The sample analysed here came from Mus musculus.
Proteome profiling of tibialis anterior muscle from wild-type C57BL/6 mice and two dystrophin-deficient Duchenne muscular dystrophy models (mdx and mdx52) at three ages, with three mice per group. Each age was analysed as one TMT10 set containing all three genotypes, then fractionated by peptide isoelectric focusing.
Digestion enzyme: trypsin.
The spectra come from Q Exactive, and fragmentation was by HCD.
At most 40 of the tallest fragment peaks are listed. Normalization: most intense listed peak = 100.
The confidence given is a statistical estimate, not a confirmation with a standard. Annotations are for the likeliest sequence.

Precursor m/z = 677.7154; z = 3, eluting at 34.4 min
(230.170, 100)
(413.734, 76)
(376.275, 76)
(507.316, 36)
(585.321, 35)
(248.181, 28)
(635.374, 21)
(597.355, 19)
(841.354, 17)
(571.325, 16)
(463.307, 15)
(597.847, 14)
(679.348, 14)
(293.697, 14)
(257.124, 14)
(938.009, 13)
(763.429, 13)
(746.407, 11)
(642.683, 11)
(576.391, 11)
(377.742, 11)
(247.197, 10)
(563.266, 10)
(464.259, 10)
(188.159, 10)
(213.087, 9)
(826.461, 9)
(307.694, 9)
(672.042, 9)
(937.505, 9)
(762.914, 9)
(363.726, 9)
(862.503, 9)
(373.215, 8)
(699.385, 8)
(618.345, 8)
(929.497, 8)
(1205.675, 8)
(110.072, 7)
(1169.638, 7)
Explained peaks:
ion	m/z
y1	376.275
y2	507.316
y3	635.374
y4	763.429
y5	862.503
y8	1205.675
b2 2+	307.694
b4	826.461
b4 2+	413.734
b5 2+	464.259
b7	1169.638
b7 2+	585.321
b10 2+	762.914
y3-NH3	618.345
y4-NH3	746.407
b2-NH3	597.355
prec-NH3 3+	672.042
internal PD	213.087
internal QQ	257.124
whole tag	230.170
Proposed peptide: (+229.16)-RK(+100.02)PDTIEVQQMK(+229.16) [90%]
Bond coverage: 8 of 11
Measured neutral mass: 2030.124 Da
Residues the ladder does not order: R1-K2, P3-D4, I6-E7